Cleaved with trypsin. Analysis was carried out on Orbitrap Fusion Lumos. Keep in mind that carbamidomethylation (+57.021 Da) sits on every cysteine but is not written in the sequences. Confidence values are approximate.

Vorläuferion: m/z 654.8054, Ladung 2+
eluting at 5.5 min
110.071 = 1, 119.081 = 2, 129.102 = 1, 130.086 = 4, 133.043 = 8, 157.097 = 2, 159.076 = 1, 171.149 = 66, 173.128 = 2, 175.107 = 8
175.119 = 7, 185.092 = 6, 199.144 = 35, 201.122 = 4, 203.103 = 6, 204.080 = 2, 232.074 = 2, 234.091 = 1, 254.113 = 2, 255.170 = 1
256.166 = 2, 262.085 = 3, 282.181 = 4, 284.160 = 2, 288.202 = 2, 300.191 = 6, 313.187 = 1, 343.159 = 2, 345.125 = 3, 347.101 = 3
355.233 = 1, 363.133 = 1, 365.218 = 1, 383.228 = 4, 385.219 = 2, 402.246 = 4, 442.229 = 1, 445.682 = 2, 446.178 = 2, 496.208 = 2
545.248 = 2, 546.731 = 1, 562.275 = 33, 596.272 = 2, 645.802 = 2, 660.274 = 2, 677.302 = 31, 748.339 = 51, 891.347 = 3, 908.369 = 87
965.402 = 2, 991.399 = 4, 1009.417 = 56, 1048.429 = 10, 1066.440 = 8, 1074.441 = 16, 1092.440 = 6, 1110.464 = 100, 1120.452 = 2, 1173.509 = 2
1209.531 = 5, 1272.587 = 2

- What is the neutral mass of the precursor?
  Computed: 1307.596 Da. Method: (m/z − 1.00728) × 2.

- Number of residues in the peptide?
  Its length is 11 residues.

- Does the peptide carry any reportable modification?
  Nope.

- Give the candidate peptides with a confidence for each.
  VVTTCADCNLR
Reliability: 99%

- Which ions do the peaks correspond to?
  y9: 1110.46
y7: 908.37
a2: 171.15
y8: 1009.42
y6: 748.34
b2: 199.14
y4: 562.28
y5: 677.30
C(cam) immonium: 133.04
TT-CO internal: 175.11
y1: 175.12
TT-H2O internal: 185.09
TT internal: 203.10
b3: 300.19
y10: 1209.53
b3-H2O: 282.18
y8-H2O: 991.40
b4-H2O: 383.23
VT internal: 201.12
y3: 402.25
TC internal: 262.09
CAD internal: 347.10
y7-NH3: 891.35
CA-CO internal: 204.08
CA internal: 232.07
y2: 288.20
y8-H2O²⁺: 496.21
y7-H2O²⁺: 445.68
y7-NH3²⁺: 446.18
y3-NH3: 385.22
precursor-H2O²⁺: 645.80
VT-CO internal: 173.13
y5-NH3: 660.27
y4-NH3: 545.25
TTC internal: 363.13
TC-CO internal: 234.09
y9-H2O²⁺: 546.73

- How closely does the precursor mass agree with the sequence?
  Theoretical m/z 654.8054; mass error 0.0 ppm.